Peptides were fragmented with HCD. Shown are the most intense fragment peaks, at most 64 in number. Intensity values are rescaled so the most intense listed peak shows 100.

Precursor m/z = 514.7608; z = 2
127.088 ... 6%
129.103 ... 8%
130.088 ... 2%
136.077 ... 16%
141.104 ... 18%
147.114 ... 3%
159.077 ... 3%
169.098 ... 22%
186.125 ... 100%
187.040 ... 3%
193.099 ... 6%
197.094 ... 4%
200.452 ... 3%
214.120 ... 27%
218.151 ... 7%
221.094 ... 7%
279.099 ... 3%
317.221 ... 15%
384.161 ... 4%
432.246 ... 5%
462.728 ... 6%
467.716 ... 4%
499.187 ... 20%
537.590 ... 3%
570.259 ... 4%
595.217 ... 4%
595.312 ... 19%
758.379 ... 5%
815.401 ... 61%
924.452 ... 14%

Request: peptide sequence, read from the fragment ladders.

From precursor m/z 514.7608 and charge 2+, the neutral mass comes to 1027.507 Da.

y series | from C-terminus | start H2O + H+ (19.018):
y1 147.114: +128.096 = K
y2 218.151: +71.037 = A
y3 317.221: +99.070 = V
y4 432.246: +115.025 = D
y5 595.312: +163.066 = Y
y6 758.379: +163.067 = Y
y7 815.401: +57.022 = G
Gap from the last y ion to MH+: 213.11 = possibly G + R, or N + V

Result: <gap 213.11>GYYDVAK, incomplete where a mass is shown.

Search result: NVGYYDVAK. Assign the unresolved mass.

- NV: calculated 213.111, observed 213.11
Peptide mass: 1027.497 Da (calculated).

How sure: firm, 99%
Peak assignments:
  129.10 y1-H2O
  130.09 y1-NH3
  136.08 Y immonium
  147.11 y1
  186.13 a2
  193.10 int GY-CO
  197.09 b2-NH3
  214.12 b2
  218.15 y2
  221.09 int GY
  279.10 int YD
  317.22 y3
  384.16 int GYY
  432.25 y4
  499.19 int GYYD
  595.31 y5
  758.38 y6
  815.40 y7